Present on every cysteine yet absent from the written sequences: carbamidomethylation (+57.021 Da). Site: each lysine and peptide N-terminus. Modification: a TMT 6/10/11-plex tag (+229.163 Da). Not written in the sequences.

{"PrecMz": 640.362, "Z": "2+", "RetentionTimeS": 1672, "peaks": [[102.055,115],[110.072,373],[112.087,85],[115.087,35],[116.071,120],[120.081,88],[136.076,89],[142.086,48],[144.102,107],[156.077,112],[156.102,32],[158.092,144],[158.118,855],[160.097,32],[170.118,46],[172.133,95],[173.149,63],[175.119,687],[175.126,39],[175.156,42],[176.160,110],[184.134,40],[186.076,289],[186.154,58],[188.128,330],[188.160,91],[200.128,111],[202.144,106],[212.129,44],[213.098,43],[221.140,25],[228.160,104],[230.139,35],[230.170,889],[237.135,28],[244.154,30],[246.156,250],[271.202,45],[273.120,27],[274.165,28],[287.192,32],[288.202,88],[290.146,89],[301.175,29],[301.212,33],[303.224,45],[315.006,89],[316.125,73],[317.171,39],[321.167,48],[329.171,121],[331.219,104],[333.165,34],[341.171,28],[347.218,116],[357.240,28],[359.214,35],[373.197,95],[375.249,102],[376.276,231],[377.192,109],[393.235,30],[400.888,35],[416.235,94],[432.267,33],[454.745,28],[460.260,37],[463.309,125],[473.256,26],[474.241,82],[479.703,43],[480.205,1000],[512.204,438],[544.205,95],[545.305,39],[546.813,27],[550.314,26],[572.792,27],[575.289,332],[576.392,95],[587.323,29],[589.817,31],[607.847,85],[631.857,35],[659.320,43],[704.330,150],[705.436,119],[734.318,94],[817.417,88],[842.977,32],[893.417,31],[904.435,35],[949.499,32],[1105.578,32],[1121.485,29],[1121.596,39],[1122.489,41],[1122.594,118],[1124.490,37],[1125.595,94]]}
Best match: TEDELSK
Certainty: probable, 90%
Mods: only the fixed ones
Monoisotopic mass: 1278.7073 Da
Share of listed intensity explained: 21%
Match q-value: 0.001
Protein: Coiled-coil domain-containing protein 186 (Ccdc186, Q8C9S4)
Position in protein: 534-540
Protein's organism: Mus musculus
Measured neutral mass: 1278.709 Da
Annotated peaks: 230.170: cleaved tag, 575.289: b3, 376.276: y1, 704.330: b4, 463.309: y2, 705.436: y4, 102.055: imm(E), 331.219: b1, 576.392: y3, 817.417: b5, 303.224: a1, 460.260: b2, 432.267: a2, 949.499: y6

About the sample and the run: Organism: Mus musculus. Conditions of this sample: strain: C57BL/6 background; material: tibialis anterior muscle; health: mixed: healthy and Duchenne muscular dystrophy models; multiplexed genotypes: wild type, mdx, mdx52 (3 mice each); fraction: IEF fraction 23. Enzyme used for proteolysis: trypsin. How were the spectra acquired? On Q Exactive, using HCD.